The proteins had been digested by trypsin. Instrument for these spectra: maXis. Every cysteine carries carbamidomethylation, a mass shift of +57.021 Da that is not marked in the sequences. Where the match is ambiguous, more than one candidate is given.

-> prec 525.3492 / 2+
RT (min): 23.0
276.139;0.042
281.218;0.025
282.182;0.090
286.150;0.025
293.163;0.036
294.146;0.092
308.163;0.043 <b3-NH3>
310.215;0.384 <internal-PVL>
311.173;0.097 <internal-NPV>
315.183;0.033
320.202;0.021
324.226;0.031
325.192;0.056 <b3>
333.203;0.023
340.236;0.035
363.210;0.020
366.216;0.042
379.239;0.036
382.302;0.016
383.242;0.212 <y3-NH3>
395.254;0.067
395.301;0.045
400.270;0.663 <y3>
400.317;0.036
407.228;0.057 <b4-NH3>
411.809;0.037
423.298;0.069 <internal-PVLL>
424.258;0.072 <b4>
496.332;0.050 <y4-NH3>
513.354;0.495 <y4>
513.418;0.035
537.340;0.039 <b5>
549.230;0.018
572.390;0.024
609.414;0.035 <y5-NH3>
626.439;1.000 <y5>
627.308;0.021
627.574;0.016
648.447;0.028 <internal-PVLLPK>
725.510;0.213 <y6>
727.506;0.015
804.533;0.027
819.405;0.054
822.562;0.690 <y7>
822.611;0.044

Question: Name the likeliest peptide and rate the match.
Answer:
1. INPVLLPKR | confident

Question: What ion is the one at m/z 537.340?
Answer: The signal at m/z 537.340 corresponds to b5, namely the first 5 residues (INPVL), charge 1+.

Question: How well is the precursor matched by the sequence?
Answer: We calculate m/z 525.3451, so the error is +7.8 ppm.